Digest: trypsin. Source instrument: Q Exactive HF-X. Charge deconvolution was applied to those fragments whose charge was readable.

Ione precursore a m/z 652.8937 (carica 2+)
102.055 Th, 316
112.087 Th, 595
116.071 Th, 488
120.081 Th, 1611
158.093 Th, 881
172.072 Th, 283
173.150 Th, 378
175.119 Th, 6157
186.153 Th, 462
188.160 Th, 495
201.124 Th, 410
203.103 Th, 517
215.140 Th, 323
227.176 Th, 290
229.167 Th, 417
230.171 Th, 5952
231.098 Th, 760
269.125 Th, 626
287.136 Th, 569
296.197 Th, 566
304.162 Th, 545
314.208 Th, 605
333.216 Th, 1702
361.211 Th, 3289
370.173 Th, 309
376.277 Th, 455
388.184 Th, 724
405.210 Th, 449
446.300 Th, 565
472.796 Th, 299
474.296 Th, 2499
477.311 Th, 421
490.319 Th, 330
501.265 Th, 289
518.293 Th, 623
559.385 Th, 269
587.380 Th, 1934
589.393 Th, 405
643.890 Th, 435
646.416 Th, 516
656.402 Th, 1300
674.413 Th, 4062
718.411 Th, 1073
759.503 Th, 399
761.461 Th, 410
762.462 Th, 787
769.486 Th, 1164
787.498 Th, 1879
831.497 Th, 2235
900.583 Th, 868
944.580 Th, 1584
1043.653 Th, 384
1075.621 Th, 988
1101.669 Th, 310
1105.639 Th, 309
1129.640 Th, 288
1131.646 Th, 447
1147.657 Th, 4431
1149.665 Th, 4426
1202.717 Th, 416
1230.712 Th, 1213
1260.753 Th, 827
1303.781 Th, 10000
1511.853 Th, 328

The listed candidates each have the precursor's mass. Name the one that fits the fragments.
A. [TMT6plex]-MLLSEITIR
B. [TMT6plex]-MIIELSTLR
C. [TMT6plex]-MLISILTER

Best fit: C
Matching b and y ions: 9 for A, 8 for B and 14 for C.

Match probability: 0.99
Fragment annotation:
| m/z | ion |
|---|---|
| 102.06 | imm E |
| 112.09 | imm R-NH3 |
| 158.09 | y1-NH3+ |
| 175.12 | y1+ |
| 201.12 | int. IS |
| 203.10 | int. TE-CO |
| 215.14 | int. LT |
| 227.18 | int. LI |
| 230.17 | cleaved tag |
| 231.10 | int. TE |
| 287.14 | y2-NH3+ |
| 296.20 | int. LIS-H2O |
| 304.16 | y2+ |
| 314.21 | int. LIS |
| 333.22 | a1+ |
| 361.21 | b1+ |
| 388.18 | y3-NH3+ |
| 405.21 | y3+ |
| 446.30 | a2+ |
| 472.80 | y8++ |
| 474.30 | b2+ |
| 501.27 | y4-NH3+ |
| 518.29 | y4+ |
| 559.39 | a3+ |
| 587.38 | b3+ |
| 643.89 | precursor-H2O++ |
| 646.42 | a4+ |
| 656.40 | b4-H2O+ |
| 674.41 | b4+ |
| 718.41 | y6+ |
| 759.50 | a5+ |
| 769.49 | b5-H2O+ |
| 787.50 | b5+ |
| 831.50 | y7+ |
| 900.58 | b6+ |
| 944.58 | y8+ |